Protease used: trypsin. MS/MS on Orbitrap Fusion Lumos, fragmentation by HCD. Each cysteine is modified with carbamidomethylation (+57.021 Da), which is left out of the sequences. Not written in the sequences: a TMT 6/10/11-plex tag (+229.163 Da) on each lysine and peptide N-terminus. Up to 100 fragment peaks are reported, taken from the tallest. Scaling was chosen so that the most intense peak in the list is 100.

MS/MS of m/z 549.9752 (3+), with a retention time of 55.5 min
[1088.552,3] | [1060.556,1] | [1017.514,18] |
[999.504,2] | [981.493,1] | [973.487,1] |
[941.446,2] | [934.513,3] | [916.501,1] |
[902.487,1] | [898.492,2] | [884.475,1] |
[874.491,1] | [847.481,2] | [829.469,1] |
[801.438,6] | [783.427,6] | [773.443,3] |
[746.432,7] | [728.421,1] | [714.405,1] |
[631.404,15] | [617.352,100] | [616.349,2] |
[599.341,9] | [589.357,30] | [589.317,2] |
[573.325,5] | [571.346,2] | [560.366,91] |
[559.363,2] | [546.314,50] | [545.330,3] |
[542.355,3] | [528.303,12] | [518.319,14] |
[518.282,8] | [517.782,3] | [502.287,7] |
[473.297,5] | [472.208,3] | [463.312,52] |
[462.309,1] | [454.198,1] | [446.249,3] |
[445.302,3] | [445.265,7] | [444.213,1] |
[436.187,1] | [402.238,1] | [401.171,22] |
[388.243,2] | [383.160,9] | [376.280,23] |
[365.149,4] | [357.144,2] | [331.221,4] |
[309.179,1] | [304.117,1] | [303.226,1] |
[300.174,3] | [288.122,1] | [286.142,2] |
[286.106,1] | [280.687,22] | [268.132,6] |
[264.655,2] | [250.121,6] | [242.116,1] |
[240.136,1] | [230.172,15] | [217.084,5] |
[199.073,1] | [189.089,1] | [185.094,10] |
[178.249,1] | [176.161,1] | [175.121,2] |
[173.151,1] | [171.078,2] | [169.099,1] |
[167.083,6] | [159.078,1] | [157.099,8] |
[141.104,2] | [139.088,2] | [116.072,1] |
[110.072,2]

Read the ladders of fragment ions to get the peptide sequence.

At charge 3+, a precursor m/z of 549.9752 gives a neutral mass of 1646.904 Da.

y series, C-terminal end first, starting from the mass of water plus a proton (19.018):
y1 376.280: +357.262 = K(+229.16)
y2 463.312: +87.032 = S
y3 560.366: +97.054 = P
y4 631.404: +71.038 = A
y5 746.432: +115.028 = D
y6 847.481: +101.049 = T
y7 934.513: +87.032 = S
From the last y ion to the whole peptide (MH+): 713.40 = an unread stretch

b series | from N-terminus | start H+ (1.007):
b1 331.221: +330.214 = T with the terminal +229.16
b2 388.243: +57.022 = G
b3 445.265: +57.022 = G
b4 546.314: +101.049 = T
b5 617.352: +71.038 = A
b6 714.405: +97.053 = P
b7 801.438: +87.033 = S
b8 902.487: +101.049 = T
b9 1017.514: +115.027 = D
b10 1088.552: +71.038 = A
The whole peptide (MH+ - H2O) lies 541.35 above the last b ion, matching an unread stretch

Answer: the peptide is TGGTAPSTDAPSK, with calculated mass 1646.888 Da.

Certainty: very strong
Peak identities:
376.280  y1
463.312  y2
560.366  y3
280.687  y3++
631.404  y4
746.432  y5
847.481  y6
934.513  y7
331.221  b1
388.243  b2
445.265  b3
546.314  b4
617.352  b5
714.405  b6
801.438  b7
902.487  b8
1017.514  b9
1088.552  b10
445.302  y2-H2O
542.355  y3-H2O
728.421  y5-H2O
829.469  y6-H2O
916.501  y7-H2O
528.303  b4-H2O
599.341  b5-H2O
783.427  b7-H2O
884.475  b8-H2O
999.504  b9-H2O
303.226  a1
518.319  a4
589.357  a5
773.443  a7
874.491  a8
1060.556  a10
141.104  internal AP-CO
157.099  internal PS-CO
159.078  internal GT
167.083  internal PS-H2O
169.099  internal AP
171.078  internal ST-H2O
185.094  internal PS
189.089  internal ST
199.073  internal TD-H2O
217.084  internal TD
268.132  internal PST-H2O
286.106  internal STD-H2O
286.142  internal PST
288.122  internal TDA
304.117  internal STD
401.171  internal PSTD
472.208  internal PSTDA
230.172  cleaved tag